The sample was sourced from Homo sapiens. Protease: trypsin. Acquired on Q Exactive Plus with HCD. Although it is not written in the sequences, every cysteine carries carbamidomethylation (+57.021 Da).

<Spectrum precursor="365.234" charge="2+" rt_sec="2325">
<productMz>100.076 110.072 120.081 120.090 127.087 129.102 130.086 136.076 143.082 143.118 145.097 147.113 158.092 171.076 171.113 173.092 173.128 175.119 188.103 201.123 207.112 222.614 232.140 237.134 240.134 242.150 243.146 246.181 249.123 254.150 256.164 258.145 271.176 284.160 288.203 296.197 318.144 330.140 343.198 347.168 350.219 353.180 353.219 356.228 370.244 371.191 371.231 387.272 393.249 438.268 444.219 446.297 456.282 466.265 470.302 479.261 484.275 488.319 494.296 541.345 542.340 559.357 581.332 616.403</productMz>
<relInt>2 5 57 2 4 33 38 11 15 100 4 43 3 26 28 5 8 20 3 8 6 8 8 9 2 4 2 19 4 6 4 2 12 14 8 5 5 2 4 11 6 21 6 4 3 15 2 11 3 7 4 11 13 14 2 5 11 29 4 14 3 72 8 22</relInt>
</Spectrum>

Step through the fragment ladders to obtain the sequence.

The precursor sits at m/z 365.234 with charge 2+, so the neutral mass is 728.453 Da.

With water plus a proton (19.018) as the starting point, the y ladder from the C-terminus reads:
y1 175.119: +156.101 = R
y2 288.203: +113.084 = L/I
y3 387.272: +99.069 = V
y4 488.319: +101.047 = T
y5 559.357: +71.038 = A
How far from the last y ion to MH+? 170.10 = a gap that fits A + V, or G + L/I (order open)

From a start of one proton (1.007), the b ions read from the N-terminal end:
b2 171.113: +170.106 = a gap that fits A + V, or G + L/I (order open)
b3 242.150: +71.037 = A
b4 343.198: +101.048 = T
From the final b ion to the whole peptide (MH+ minus water): 368.25 = a gap that this step does not resolve

Putting the steps together: (170.106 Da)ATVLR. This is not a full sequence. Each L may be isoleucine.

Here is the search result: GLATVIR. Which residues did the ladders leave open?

The gap of 170.106 is GL, calculated 170.106.
Total: 728.454 Da calculated, 728.453 Da from the precursor.

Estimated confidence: 99%
Annotated peaks:
m/z 143.118: a2
m/z 158.092: y1-NH3
m/z 171.113: b2
m/z 175.119: y1
m/z 242.150: b3
m/z 271.176: y2-NH3
m/z 288.203: y2
m/z 343.198: b4
m/z 356.228: p-H2O++
m/z 370.244: y3-NH3
m/z 387.272: y3
m/z 488.319: y4
m/z 541.345: y5-H2O
m/z 559.357: y5